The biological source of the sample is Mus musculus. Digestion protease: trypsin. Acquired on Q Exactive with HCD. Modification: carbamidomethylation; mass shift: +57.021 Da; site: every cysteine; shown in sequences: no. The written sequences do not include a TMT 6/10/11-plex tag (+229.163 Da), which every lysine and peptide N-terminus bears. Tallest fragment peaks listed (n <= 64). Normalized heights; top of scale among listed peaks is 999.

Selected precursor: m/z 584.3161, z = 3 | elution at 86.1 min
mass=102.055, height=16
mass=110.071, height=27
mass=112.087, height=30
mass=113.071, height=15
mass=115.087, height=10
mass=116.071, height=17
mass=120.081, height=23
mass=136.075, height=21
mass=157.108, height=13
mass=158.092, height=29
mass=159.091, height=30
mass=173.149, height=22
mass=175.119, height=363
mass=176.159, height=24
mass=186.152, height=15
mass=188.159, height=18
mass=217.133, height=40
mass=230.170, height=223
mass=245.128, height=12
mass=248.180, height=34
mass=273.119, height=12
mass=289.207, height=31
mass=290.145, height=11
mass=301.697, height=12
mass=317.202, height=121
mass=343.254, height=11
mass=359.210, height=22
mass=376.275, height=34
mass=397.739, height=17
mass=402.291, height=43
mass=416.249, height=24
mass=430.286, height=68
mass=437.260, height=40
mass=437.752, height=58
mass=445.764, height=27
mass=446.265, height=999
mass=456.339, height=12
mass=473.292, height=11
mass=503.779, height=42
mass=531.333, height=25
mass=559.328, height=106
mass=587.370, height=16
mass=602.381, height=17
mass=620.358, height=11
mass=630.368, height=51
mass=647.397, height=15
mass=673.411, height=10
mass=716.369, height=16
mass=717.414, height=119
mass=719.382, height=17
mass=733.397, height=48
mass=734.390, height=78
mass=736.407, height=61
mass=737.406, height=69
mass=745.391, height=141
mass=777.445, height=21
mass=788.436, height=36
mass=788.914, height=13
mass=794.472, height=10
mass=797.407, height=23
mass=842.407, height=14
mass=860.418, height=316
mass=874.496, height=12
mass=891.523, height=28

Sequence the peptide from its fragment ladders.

Precursor neutral mass is 1749.926 Da (m/z 584.3161, charge state 3+).

y series from the C-terminal end, starting value H2O + H+ (19.018):
y1 175.119: +156.101 = R
y2 290.145: +115.026 = D
y3 647.397: +357.252 = K(+229.16)
y4 794.472: +147.075 = F
y5 891.523: +97.051 = P
Last y ion to MH+: 859.41 = a gap (residues unknown)

b ladder as read from the N-terminus, with a proton (1.007) as the base:
b1 317.202: +316.195 = S with the terminal +229.16
b2 430.286: +113.084 = L/I
b3 559.328: +129.042 = E
b4 630.368: +71.040 = A
b5 745.391: +115.023 = D
b6 860.418: +115.027 = D

Peptide match SIEADDPFKDR; calc. mass 1749.930 Da. These steps cannot tell L from I.

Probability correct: 99%
Marked peaks:
| m/z | ion |
|---|---|
| 102.06 | imm(E) |
| 112.09 | imm(R-NH3) |
| 120.08 | imm(F) |
| 157.11 | y(1)-H2O |
| 158.09 | y(1)-NH3 |
| 175.12 | y(1) |
| 217.13 | internal PF-CO |
| 230.17 | whole tag |
| 245.13 | internal PF |
| 273.12 | y(2)-NH3 |
| 289.21 | a(1) |
| 290.15 | y(2) |
| 317.20 | b(1) |
| 397.74 | y(4)^2+ |
| 402.29 | a(2) |
| 430.29 | b(2) |
| 437.26 | y(5)-H2O^2+ |
| 437.75 | y(5)-NH3^2+ |
| 446.27 | y(5)^2+ |
| 473.29 | internal KD |
| 503.78 | y(6)^2+ |
| 531.33 | a(3) |
| 559.33 | b(3) |
| 602.38 | internal PFK |
| 620.36 | internal FKD |
| 630.37 | b(4) |
| 647.40 | y(3) |
| 717.41 | internal DPFK |
| 745.39 | b(5) |
| 777.45 | y(4)-NH3 |
| 788.91 | b(10)^2+ |
| 794.47 | y(4) |
| 842.41 | b(6)-H2O |
| 860.42 | b(6) |
| 874.50 | y(5)-NH3 |
| 891.52 | y(5) |